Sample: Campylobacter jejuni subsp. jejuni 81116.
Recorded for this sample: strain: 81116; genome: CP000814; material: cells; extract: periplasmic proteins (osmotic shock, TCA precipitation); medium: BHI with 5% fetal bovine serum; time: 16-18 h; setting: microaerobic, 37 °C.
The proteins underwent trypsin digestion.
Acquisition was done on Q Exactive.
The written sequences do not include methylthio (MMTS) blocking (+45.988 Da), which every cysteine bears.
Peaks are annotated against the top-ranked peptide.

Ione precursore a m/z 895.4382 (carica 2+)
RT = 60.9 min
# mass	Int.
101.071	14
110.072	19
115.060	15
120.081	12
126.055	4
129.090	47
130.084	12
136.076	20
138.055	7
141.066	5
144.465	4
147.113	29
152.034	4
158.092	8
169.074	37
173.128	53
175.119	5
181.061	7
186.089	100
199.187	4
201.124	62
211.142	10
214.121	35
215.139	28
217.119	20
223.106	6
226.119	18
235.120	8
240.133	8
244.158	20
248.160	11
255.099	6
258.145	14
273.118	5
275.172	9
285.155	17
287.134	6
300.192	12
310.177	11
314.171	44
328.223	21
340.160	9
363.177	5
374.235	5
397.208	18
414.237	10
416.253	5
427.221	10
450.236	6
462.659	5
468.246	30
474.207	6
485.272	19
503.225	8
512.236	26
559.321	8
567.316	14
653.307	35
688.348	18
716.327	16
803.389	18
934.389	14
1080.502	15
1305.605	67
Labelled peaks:
147.113  y1 +K
275.172  y2 +Q
559.321  y5 +NAV
803.389  y7 +DE
1080.502  y9 +NY
1305.605  y11 +PQ
653.307  y11^2
201.124  b2 +SI
300.192  b3 +V
414.237  b4 +N
485.272  b5 +A
130.084  y1-NH3
258.145  y2-NH3
397.208  b4-NH3
468.246  b5-NH3
173.128  a2
285.155  internal-VNA
340.160  internal-PQN
503.225  internal-PQNY
101.071  immonium Q
136.076  immonium Y
Matches:
- SIVNAPQNYDENAVQK (99%)
PTMs: none; Formula: C76H120N22O28; Intensity explained: 42%; Backbone bonds with an ion: 9 of 15